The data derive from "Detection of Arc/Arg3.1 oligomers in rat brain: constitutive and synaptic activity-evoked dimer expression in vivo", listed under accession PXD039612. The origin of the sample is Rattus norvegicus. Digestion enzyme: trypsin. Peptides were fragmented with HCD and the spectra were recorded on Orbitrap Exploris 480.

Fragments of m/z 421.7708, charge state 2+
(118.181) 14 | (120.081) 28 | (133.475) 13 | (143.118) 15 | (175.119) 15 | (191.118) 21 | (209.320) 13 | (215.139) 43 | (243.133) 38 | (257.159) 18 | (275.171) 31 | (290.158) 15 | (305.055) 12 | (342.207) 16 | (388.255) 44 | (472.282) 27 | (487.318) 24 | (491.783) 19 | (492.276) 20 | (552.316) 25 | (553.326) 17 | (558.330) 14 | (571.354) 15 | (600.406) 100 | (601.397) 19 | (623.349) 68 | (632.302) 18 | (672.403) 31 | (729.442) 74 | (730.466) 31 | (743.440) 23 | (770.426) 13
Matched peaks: y2 +QK = 275.171, y3 +L = 388.255, y4 +V = 487.318, y5 +I = 600.406, y6 +E = 729.442, b2 +IE = 243.133, y2-H2O = 257.159, a2 = 215.139
Peptide call: IEIVLQK
Estimated probability: 0.99
Mods: none
Molecular formula: C39H71N9O11
Calculated mass: 841.5273 Da
Error: -0.3 ppm
Matched intensity: 42%
Bonds covered: 5 of 6
From protein: Cytochrome b5 reductase 4 (Cyb5r4, Q68EJ0)
Protein positions: 239-245
Measured neutral mass: 841.527 Da